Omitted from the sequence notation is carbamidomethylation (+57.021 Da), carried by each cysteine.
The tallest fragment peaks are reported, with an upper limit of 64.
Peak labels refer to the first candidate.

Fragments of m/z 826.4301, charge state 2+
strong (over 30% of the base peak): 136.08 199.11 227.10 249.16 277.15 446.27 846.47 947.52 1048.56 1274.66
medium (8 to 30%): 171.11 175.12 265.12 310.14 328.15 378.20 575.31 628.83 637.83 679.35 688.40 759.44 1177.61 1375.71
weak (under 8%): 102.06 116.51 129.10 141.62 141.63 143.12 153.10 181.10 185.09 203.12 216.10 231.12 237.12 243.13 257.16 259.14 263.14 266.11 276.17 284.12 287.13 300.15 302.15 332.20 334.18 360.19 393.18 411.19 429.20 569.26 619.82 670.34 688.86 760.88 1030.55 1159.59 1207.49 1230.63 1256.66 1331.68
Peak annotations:
- Imm-E, 102.06
- Imm-Y, 136.08
- internal GI-CO, 143.12
- internal GI, 171.11
- y1, 175.12
- internal TP-H2O, 181.10
- internal TP, 199.11
- internal PE, 227.10
- internal YT-CO, 237.12
- internal LE, 243.13
- a2, 249.16
- internal YT, 265.12
- y2, 276.17
- b2, 277.15
- internal LEG, 300.15
- internal TPE-H2O, 310.14
- internal TPE, 328.15
- b3-H2O, 360.19
- b3, 378.20
- internal TPET, 429.20
- y4, 446.27
- y5, 575.31
- y12-H2O++, 628.83
- y12++, 637.83
- y13-H2O++, 679.35
- y6, 688.40
- y7, 759.44
- y14-H2O++, 760.88
- y8, 846.47
- y9, 947.52
- y10-H2O, 1030.55
- y10, 1048.56
- y11-H2O, 1159.59
- y11, 1177.61
- y12-H2O, 1256.66
- y12, 1274.66
- y13, 1375.71
Peptide: IYTPETTSALEGITR, 50%; else LYTPETTSALEGITR, 50%
Precursor neutral mass: 1650.846 Da

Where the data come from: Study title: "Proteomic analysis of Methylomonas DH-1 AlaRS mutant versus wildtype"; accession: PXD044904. Sampled organism(s): Methylomonas sp. The study asks why a single-point mutation (L219M) in alanyl-tRNA synthetase raises lactate tolerance in the methanotroph Methylomonas sp. DH-1. Whole-cell proteomes of strains carrying wild-type AlaRS or AlaRS L219M were compared under normal growth and lactate stress. Sample details: strain: DH-1; material: cells; medium: nitrate mineral salts medium with 20% methane. The proteins underwent trypsin digestion. Which instrument and fragmentation? Q Exactive Plus and HCD.